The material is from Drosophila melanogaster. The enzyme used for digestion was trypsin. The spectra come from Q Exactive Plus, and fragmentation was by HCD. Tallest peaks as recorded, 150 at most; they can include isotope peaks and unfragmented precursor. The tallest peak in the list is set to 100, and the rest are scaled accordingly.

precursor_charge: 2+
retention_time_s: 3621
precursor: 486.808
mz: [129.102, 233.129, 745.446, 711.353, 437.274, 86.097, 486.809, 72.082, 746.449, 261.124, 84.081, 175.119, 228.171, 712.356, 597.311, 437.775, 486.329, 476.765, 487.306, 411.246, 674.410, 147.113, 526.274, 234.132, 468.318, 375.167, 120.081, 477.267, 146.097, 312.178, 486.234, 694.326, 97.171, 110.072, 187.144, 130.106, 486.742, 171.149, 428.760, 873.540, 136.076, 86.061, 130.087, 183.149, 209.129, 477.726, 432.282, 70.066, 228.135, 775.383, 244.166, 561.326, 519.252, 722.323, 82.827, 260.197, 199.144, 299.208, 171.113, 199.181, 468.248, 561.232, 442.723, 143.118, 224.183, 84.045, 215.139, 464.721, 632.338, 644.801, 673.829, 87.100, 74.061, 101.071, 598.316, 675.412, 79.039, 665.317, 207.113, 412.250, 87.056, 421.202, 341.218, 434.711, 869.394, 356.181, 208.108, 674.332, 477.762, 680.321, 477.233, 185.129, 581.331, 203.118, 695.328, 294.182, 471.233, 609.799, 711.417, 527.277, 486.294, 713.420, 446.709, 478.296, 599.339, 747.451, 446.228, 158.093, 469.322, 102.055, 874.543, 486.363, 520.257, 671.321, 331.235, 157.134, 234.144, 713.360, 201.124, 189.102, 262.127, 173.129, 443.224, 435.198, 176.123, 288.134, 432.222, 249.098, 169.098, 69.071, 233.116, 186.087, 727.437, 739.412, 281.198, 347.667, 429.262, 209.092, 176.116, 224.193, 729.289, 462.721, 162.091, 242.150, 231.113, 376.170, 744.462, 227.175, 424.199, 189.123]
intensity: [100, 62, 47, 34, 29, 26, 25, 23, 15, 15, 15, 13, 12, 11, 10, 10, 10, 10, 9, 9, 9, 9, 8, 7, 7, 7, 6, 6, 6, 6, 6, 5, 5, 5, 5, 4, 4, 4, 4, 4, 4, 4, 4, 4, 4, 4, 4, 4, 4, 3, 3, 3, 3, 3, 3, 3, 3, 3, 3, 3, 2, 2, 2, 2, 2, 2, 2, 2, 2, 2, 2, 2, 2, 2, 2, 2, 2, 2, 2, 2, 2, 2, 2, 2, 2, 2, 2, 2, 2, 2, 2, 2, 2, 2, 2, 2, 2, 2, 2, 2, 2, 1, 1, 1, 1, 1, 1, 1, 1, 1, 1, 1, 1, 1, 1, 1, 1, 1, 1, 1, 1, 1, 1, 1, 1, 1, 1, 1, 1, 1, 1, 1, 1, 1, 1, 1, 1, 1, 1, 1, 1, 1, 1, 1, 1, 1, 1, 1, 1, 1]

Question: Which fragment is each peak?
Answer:
imm. V 72.082
imm. T 74.061
imm. E-18 84.045
imm. K-17 84.081
imm. L/I 86.097
imm. L/I M+1 87.100
imm. E 102.055
y1-18 129.102
y1-17 130.087
y1-18 M+1 130.106
y1 147.113
b2 228.171
y2 260.197
b3-18 281.198
b3 299.208
y3 331.235
y8-17^2+ 428.760
y8-17^2+ M+1 429.262
y4 432.282
y8^2+ 437.274
y8^2+ M+1 437.775
prec-17^2+ 478.296
prec^2+ 486.809
prec^2+ M+1 487.306
y5 561.326
y6 674.410
y6 M+1 675.412
b7 713.420
y7-18 727.437
y7 745.446
y7 M+1 746.449
y7 M+2 747.451
y8 873.540
y8 M+1 874.543

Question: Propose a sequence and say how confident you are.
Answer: VKALETALK (0.99)

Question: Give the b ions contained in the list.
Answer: b2, b3 and b7.

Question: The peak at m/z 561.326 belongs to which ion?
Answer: m/z 561.326 represents y5, namely the last 5 residues (ETALK), charge 1+.